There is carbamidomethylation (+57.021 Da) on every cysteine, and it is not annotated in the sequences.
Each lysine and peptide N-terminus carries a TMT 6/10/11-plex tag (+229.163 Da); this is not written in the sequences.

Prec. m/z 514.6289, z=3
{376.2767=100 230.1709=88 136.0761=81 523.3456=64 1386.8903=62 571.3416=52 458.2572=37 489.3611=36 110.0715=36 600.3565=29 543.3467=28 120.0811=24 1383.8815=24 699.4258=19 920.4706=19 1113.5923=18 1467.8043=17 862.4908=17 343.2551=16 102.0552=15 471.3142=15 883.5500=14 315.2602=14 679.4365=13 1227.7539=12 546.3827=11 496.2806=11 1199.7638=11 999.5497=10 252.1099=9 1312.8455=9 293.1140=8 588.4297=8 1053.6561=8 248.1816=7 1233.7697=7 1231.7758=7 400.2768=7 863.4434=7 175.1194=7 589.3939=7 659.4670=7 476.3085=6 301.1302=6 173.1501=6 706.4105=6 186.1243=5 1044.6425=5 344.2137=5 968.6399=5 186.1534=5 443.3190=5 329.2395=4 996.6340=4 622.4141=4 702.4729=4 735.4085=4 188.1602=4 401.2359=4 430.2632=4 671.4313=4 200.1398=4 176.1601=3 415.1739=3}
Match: NGGIYEGVFK
Assignment confidence: secure
Calculated mass: 1540.8655 Da | Cleavages seen: 8 of 9 | Species: Homo sapiens
Fragment matches: immonium E at 102.0552, immonium F at 120.0811, immonium Y at 136.0761, cleaved tag at 230.1709, b_1 at 344.2137, y_1 at 376.2767, b_2 at 401.2359, a_3 at 430.2632, b_3 at 458.2572, y_2 at 523.3456, a_4 at 543.3467, b_4 at 571.3416, y_3 at 622.4141, y_4 at 679.4365, b_6 at 863.4434, b_7 at 920.4706

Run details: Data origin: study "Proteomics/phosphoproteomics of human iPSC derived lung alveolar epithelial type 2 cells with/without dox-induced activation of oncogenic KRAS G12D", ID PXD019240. The sample was prepared from Homo sapiens. Sample conditions: strain: iPSC line with NKX2-1 GFP and SFTPC tdTomato reporters; material: iPSC-derived alveolar epithelial type 2 cells; genotype: doxycycline-inducible KRAS G12D in AAVS1; extract: whole proteome; tmt mix: doxycycline vs vehicle. Protein cleavage by trypsin. What were the spectra measured on? Q Exactive HF-X. Fragment m/z values are singly charged equivalents where a charge could be assigned, and as recorded otherwise.